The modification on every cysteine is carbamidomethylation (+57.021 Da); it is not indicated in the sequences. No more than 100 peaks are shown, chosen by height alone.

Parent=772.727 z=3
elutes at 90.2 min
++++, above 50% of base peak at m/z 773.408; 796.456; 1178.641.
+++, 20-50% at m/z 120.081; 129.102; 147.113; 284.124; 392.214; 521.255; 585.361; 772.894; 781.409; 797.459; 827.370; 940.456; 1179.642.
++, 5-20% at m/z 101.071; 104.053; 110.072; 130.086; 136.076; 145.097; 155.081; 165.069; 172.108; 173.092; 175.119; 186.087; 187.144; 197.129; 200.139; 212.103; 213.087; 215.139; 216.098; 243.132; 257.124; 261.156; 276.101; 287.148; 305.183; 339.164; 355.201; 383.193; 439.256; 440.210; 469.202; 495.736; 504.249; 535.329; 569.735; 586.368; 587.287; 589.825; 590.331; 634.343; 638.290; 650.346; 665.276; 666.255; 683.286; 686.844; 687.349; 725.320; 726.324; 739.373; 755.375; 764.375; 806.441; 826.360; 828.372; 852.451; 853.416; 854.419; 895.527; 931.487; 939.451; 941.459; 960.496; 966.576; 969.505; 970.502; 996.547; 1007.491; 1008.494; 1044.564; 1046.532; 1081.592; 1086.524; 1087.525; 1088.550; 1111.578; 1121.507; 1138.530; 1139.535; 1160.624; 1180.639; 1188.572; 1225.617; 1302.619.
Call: GQAKPEQNPGMPDAVPNPLLDK (confidence 99%)
Modified residues: none | Chemical formula: C100H162N28O33S | Calculated mass: 2315.1580 Da | Intensity explained: 42% | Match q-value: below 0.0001 | Organism: Mus musculus | Stretches of unproven order: G1-Q2, K4-Q7, P9-G10, D13-A14, P16-N17, P18-D21
Ions assigned: y1 at 147.113 | y5 at 585.361 | y7 at 796.456 | y8 at 895.527 | y10 at 1081.592 | y11 at 1178.641 | y11++ at 589.825 | b2 at 186.087 | b3 at 257.124 | b7 at 739.373 | b8 at 853.416 | b10 at 1007.491 | b10++ at 504.249 | b11 at 1138.530 | y1-H2O at 129.102 | y1-NH3 at 130.086 | y11-H2O at 1160.624 | b10-NH3++ at 495.736 | b11-NH3 at 1121.507 | int. PDA at 284.124 | int. PDAV at 383.193 | int. PLLD at 439.256 | int. PEQN at 469.202 | int. PNPLLD at 650.346 | Q immonium at 101.071 | M immonium at 104.053 | y5 isotope at 586.368 | y11++ isotope at 590.331 | y7 isotope at 797.459 | b8 isotope at 854.419 | b10 isotope at 1008.494 | b11 isotope at 1139.535 | y11 isotope at 1179.642 | y11 2nd isotope at 1180.639

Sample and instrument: Sample source (organism): Mus musculus. Sample conditions: genotype: wild type; material: lung; extract: integral membrane fraction (carbonate-extracted); time: adult. Cleaved with trypsin.